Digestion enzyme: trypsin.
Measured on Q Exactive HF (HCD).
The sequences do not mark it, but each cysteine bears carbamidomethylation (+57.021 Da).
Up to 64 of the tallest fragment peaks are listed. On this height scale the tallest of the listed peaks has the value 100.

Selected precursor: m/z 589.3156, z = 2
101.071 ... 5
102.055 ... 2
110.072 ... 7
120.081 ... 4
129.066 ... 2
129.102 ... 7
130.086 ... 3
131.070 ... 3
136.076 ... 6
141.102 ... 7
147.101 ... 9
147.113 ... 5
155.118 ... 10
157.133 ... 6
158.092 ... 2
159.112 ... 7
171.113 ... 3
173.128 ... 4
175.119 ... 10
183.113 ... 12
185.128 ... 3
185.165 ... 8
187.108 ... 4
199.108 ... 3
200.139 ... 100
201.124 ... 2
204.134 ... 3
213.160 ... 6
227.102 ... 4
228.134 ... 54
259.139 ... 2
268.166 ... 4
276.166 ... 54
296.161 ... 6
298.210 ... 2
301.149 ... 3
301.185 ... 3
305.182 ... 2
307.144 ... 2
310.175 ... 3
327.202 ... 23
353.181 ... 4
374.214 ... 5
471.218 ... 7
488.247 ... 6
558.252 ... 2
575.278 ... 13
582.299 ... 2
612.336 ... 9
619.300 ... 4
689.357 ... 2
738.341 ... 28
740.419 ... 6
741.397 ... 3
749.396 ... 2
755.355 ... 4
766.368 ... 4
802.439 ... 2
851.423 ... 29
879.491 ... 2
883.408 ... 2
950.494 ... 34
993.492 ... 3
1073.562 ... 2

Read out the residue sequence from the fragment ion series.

A precursor at m/z 589.3156 with charge 2+ means a neutral mass of 1176.617 Da.

y-ion series, C-terminus onward, starting at 19.018 (water plus a proton):
y1 175.119: +156.101 = R
y2 276.166: +101.047 = T
y4 488.247: +212.081 = a gap consistent with D + P
y5 575.278: +87.031 = S
y6 738.341: +163.063 = Y
y7 851.423: +113.082 = L/I
y8 950.494: +99.071 = V
MH+ exceeds the last y ion by 227.13, corresponding to a gap consistent with A + R, or L/I + N, or Q + V

From a start of one proton (1.007), the b ions read from the N-terminal end:
b2 228.134: +227.127 = a gap consistent with A + R, or L/I + N, or Q + V
b3 327.202: +99.068 = V

What the steps support is (227.127 Da)VLYS(212.081 Da)TR; they leave the rest open. Any L could be I.

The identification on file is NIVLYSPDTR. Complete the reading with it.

NI weighs 227.127, for the gap of 227.127.
PD weighs 212.080, for the gap of 212.081.
Whole peptide: calculated 1176.614 Da, measured 1176.617.

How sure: 0.99
Fragment annotation: Y immonium = 136.076, y1-NH3 = 158.092, y1 = 175.119, int(IV-CO) = 185.165, a2 = 200.139, int(IV) = 213.160, b2 = 228.134, y2-NH3 = 259.139, y2 = 276.166, b3-NH3 = 310.175, b3 = 327.202, y4-NH3 = 471.218, y4 = 488.247, y5-NH3 = 558.252, y5 = 575.278, y6 = 738.341, y7 = 851.423, y8 = 950.494